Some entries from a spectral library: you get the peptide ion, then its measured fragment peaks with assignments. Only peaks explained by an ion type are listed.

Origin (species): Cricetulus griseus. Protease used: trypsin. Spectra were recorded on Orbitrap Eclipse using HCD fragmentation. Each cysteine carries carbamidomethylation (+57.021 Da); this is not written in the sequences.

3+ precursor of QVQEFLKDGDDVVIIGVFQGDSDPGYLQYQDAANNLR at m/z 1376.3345
- 1622.790 = 100 y14
- 812.398 = 50 y14++ M+1
- 811.895 = 45 y14++
- 1064.509 = 45 y9
- 1305.657 = 37 y11
- 1192.569 = 35 y10
- 658.363 = 34 y6
- 773.390 = 31 y7
- 901.448 = 29 y8
- 1996.899 = 26 y18
- 587.326 = 26 y5
- 2429.113 = 24 y22 M+1
- 687.831 = 24 b12++
- 1473.713 = 22 b13
- 737.863 = 21 b13++ M+1
- 737.360 = 21 b13++
- 516.289 = 20 y4
- 2272.031 = 18 y20
- 1699.896 = 17 b15
- 1586.802 = 17 b14
- 1824.861 = 14 y16
- 728.363 = 13 b6-NH3
- 794.401 = 12 b14++ M+1
- 2428.096 = 12 y22
- 745.379 = 12 b6
- 1374.662 = 11 b12
- 1682.867 = 11 b15-NH3
- 402.243 = 11 y3
- 1456.706 = 11 b13-NH3
- 1855.975 = 10 b17
- 1569.796 = 10 b14-NH3
- 318.145 = 10 internal PGY
- 638.296 = 9 b11++
- 2124.958 = 9 y19
- 1525.737 = 9 y13
- 1357.629 = 9 b12-NH3
- 1739.824 = 8 y32-NH3++
- 1605.759 = 8 y14-NH3
- 971.489 = 7 b8-NH3
- 448.182 = 7 internal FQGD
- 468.209 = 7 b4-NH3
- 1175.543 = 7 y10-NH3
- 615.279 = 7 b5-NH3
- 1939.862 = 7 y17
- 559.286 = 7 internal PGYLQ
- 793.904 = 7 b14++
P(correct): 0.99

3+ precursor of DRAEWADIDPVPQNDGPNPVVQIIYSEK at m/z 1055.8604
- 949.986 = 100 y17++ M+1
- 1268.583 = 92 b11
- 1072.466 = 55 b9
- 949.481 = 52 y17++
- 1240.595 = 28 a11
- 1176.670 = 27 y10 M+1
- 1175.663 = 25 y10
- 1047.530 = 25 y19++
- 844.355 = 22 b7
- 1898.968 = 19 y17 M+1
- 1444.794 = 19 y13 M+1
- 455.186 = 17 b4-NH3
- 941.469 = 17 y17-NH3++ M+1
- 526.250 = 17 y4
- 957.440 = 15 b8
- 880.476 = 14 y7
- 1443.784 = 14 y13
- 940.973 = 14 y17-NH3++
- 1897.971 = 12 y17
- 363.187 = 12 y3
- 979.538 = 12 y8
- 639.335 = 11 y5
- 1386.757 = 9 y12
- 752.421 = 8 y6
- 1558.789 = 6 y14
- 340.161 = 6 internal PQN
P(correct): 0.90